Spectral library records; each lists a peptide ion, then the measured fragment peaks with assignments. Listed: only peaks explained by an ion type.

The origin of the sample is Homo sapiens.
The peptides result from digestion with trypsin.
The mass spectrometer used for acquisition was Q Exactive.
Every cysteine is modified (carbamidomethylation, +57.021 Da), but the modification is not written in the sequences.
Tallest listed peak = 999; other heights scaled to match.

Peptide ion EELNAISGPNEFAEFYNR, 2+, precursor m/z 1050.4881
175.119: 287 y1,
186.087: 78 NA internal,
228.135: 280 LN internal,
231.098: 85 a2,
259.093: 289 b2,
289.163: 80 y2,
299.171: 459 LNA internal,
354.164: 110 b3-H2O,
372.177: 100 b3,
428.215: 84 ELNA internal,
452.222: 106 y3,
468.211: 96 b4-H2O,
469.195: 92 b4-NH3,
486.222: 118 b4,
539.245: 559 b5-H2O,
557.255: 433 b5,
599.288: 390 y4,
728.337: 114 y5,
799.366: 240 y6,
946.438: 140 y7,
1286.557: 277 y10,
1343.584: 371 y11,
1430.633: 999 y12
Confidence: near certain, 99%

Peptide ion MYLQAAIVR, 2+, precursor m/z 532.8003
101.071: 126 imm Q,
104.053: 442 imm M,
136.075: 474 imm Y,
175.119: 710 y1,
267.117: 999 a2,
295.112: 423 b2,
408.197: 102 b3,
458.306: 131 y4,
529.349: 556 y5,
657.402: 573 y6,
770.490: 736 y7
Confidence: near certain, 99%

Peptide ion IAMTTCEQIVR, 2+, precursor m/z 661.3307
101.071: 108 imm Q,
102.055: 80 imm E,
104.053: 596 imm M,
157.133: 724 a2,
175.119: 465 y1,
185.128: 969 b2,
205.100: 131 MT-CO internal,
233.095: 127 MT internal,
453.227: 83 y7 2+,
515.332: 116 y4,
560.266: 105 y9-H2O 2+,
595.789: 94 y10-H2O 2+,
652.824: 77 precursor-NH3 2+,
804.405: 509 y6,
905.449: 999 y7,
1006.498: 961 y8,
1137.528: 488 y9,
1208.563: 243 y10
Confidence: near certain, 99%

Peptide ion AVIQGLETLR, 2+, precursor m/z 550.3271
101.071: 109 imm Q,
102.055: 20 imm E,
112.087: 22 imm R-NH3,
143.118: 561 a2,
158.093: 45 y1-NH3,
171.113: 454 b2,
175.119: 250 y1,
186.088: 19 QG internal,
242.150: 224 IQ internal,
284.197: 89 b3,
288.203: 70 y2,
299.173: 49 IQG internal,
389.251: 116 y3,
399.727: 194 y7-H2O 2+,
408.731: 59 y7 2+,
500.279: 19 y4-H2O,
518.295: 124 y4,
631.376: 92 y5,
688.399: 999 y6,
798.453: 102 y7-H2O,
799.431: 227 y7-NH3,
816.457: 574 y7,
929.544: 348 y8
Confidence: near certain, 99%

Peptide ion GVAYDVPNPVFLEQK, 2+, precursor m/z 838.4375
129.103: 375 a2,
130.088: 62 y1-NH3,
136.076: 222 imm Y,
147.113: 107 y1,
157.097: 345 b2,
197.128: 67 VP internal,
212.103: 112 PN internal,
228.134: 481 b3,
279.098: 116 YD internal,
350.135: 314 AYD internal,
371.191: 72 LEQ internal,
506.224: 131 b5,
517.298: 79 y4,
664.364: 127 y5,
860.485: 388 y7,
1071.579: 999 y9
Confidence: near certain, 99%